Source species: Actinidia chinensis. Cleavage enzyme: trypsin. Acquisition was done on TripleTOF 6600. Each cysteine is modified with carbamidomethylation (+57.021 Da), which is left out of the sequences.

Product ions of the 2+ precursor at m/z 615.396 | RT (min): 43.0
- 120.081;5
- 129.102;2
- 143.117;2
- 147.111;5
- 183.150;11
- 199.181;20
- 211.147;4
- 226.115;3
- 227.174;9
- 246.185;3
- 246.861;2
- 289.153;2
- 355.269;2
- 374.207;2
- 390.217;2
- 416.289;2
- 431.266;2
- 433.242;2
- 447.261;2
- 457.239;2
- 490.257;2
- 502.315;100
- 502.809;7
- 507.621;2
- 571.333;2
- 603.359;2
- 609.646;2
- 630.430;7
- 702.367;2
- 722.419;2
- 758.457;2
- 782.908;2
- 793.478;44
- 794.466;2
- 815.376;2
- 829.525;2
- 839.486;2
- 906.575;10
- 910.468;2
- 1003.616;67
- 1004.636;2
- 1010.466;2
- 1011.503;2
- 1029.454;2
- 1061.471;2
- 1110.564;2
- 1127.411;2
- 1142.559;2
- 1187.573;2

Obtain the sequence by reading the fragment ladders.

Taking the precursor at m/z 615.396 with its charge of 2+, we get a neutral mass of 1228.777 Da.

y series, reading in from the C-terminus, initial value water plus a proton (19.018):
y1 147.111: +128.093 = K
y2 246.185: +99.074 = V
y4 416.289: +170.104 = a gap (could be A + V, or G + L/I, in either order)
y6 630.430: +214.141 = a gap (could be L/I + T, in either order)
y7 793.478: +163.048 = Y
y8 906.575: +113.097 = L/I
y9 1003.616: +97.041 = P
Step from the last y ion to MH+: 226.17 = maybe L/I + L/I

So far the sequence reads [226.17 Da]PLY[214.141 Da][170.104 Da]VK, with masses in place of the unread parts. L is written for L/I.

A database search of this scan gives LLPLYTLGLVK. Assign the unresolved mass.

226.17 Da is LL, whose residues add up to 226.168.
214.141 Da is TL, whose residues add up to 214.132.
170.104 Da is GL, whose residues add up to 170.106.
Its calculated mass is 1228.779 Da, and the precursor gives 1228.777.

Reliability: firm
Peak assignments:
- y1, 147.111
- y2, 246.185
- y4, 416.289
- y6, 630.430
- y7, 793.478
- y8, 906.575
- y9, 1003.616
- y9^2, 502.315
- b2, 227.174
- y1-18, 129.102
- a2, 199.181
- int. LP-28, 183.150
- int. LP, 211.147
- int. PLY, 374.207